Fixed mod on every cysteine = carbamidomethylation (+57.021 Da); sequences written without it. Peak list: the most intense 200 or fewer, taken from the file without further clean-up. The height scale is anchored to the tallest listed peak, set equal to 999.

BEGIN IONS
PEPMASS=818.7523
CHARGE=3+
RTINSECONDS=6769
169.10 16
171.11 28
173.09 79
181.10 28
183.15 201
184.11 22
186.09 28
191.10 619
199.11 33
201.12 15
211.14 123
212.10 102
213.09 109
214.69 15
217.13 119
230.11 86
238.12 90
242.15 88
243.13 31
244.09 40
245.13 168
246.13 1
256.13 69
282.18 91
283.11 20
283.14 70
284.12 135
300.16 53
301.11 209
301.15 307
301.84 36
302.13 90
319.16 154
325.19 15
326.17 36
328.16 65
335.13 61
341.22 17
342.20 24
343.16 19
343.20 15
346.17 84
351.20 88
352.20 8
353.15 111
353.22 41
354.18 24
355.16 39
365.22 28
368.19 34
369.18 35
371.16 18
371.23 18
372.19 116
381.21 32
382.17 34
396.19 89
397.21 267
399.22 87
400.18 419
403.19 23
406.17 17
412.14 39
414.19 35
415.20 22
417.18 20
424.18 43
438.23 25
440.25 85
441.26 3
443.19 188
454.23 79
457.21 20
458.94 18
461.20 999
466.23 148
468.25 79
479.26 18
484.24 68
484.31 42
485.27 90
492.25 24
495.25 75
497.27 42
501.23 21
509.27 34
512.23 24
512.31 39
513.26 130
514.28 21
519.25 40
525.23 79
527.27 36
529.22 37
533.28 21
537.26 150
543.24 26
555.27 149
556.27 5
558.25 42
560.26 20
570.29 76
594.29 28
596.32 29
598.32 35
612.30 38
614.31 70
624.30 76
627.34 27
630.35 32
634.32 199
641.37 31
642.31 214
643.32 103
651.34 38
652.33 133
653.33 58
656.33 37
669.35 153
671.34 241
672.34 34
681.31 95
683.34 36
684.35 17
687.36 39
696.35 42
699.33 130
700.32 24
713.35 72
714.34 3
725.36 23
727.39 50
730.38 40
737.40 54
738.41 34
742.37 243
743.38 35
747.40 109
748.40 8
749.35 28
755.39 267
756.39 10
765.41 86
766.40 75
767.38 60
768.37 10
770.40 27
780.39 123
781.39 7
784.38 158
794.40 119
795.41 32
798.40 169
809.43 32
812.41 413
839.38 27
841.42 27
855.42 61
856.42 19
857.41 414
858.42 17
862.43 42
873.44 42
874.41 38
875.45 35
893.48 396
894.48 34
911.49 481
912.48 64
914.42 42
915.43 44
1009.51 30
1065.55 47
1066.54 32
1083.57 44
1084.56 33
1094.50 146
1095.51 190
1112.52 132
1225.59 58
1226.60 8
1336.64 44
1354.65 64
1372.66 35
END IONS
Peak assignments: 173.09 (y2-H2O); 186.09 (b3); 191.10 (y2); 238.12 (GPT-H2O internal); 244.09 (GAD internal); 256.13 (GPT internal); 282.18 (PIA internal); 283.11 (b4-H2O); 300.16 (ELG internal); 301.11 (b4); 301.15 (y3-H2O); 302.13 (y3-NH3); 319.16 (y3); 326.17 (DPI internal); 328.16 (PFT-H2O internal); 342.20 (VIE internal); 343.16 (GADV internal); 346.17 (PFT internal); 371.16 (DGPT internal); 372.19 (a5); 382.17 (b5-H2O); 397.21 (DPIA internal); 399.22 (ADVI internal); 400.18 (b5); 440.25 (PTIQ internal); 454.23 (PIADG internal); 461.20 (PFTD internal); 485.27 (a6); 495.25 (b6-H2O); 513.26 (b6); 558.25 (PFTDP internal); 614.31 (a7); 624.30 (b7-H2O); 630.35 (y6); 642.31 (b7); 669.35 (y7-H2O); 671.34 (PFTDPI internal); 672.34 (PFTDPI internal M+1); 687.36 (y7); 727.39 (a8); 755.39 (b8); 756.39 (b8 M+1); 784.38 (y8-H2O); 794.40 (b9-H2O); 795.41 (b9-H2O M+1); 812.41 (b9); 855.42 (y9-H2O); 856.42 (y9-H2O M+1); 873.44 (y9); 893.48 (b10-H2O); 894.48 (b10-H2O M+1); 911.49 (b10); 912.48 (b10 M+1); 1065.55 (y11-H2O); 1066.54 (y11-NH3); 1083.57 (y11); 1084.56 (y11 M+1)
Rank 1: GGADVIELGVPFTDPIADGPTIQTA - 0.99
Molecular formula: C109H172N26O38; Mass error: +1.0 ppm; Matched intensity: 51%; Bond coverage: 14 of 24; Protein: Tryptophan synthase (SMACR_08139, A0A8S8ZDN7); Residues: 43-67; Neutral mass: 2453.235 Da; Specificity: one end was not made by the enzyme

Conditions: The sample was sourced from Sordaria macrospora. Experimental condition: strain: R19027 (wild type); genotype: wild type; genome: PRJNA391581; material: mycelium; time: 7 days; medium: BMM liquid medium; method: trypsin digestion, pH 8. Protein cleavage by trypsin.